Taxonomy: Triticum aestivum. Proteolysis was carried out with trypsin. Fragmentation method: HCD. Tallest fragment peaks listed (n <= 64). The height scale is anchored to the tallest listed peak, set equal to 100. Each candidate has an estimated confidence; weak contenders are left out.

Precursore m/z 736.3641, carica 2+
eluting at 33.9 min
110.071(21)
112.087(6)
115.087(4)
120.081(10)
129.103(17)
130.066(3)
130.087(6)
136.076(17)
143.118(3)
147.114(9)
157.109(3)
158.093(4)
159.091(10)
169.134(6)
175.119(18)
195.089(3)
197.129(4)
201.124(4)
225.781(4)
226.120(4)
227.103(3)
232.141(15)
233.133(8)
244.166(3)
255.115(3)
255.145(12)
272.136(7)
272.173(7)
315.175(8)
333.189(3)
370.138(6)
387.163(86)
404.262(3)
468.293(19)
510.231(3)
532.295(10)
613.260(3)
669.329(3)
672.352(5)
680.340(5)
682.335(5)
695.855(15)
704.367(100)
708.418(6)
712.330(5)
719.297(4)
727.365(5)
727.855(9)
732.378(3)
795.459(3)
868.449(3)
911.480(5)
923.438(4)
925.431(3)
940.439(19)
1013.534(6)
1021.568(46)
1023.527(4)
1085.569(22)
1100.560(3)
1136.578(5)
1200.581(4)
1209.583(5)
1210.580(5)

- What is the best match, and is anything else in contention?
  RDDPEVIDM[+15.9949]LPR
ID confidence: near certain

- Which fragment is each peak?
  112.087	imm. R-NH3
157.109	y1-H2O
158.093	y1-NH3
175.119	y1
255.145	y2-NH3
272.136	b2
272.173	y2
370.138	b3-NH3
387.163	b3
468.293	y4-CH4SO
532.295	y4
613.260	b5
704.367	precursor-CH4SO 2+
712.330	b6
727.365	precursor-H2O 2+
727.855	precursor-NH3 2+
940.439	b8
1021.568	y9-CH4SO
1085.569	y9

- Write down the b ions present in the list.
  b2, b3, b5, b6 and b8.

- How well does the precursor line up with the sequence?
  Computed m/z 736.3641, giving 0.0 ppm error.

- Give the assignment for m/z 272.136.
  m/z 272.136 = b2; the first 2 residues (RD), charge 1+.

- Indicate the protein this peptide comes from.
  NAD(P)-binding domain-containing protein (LOC123148589, A0A3B6RNT0), residues 234 to 245.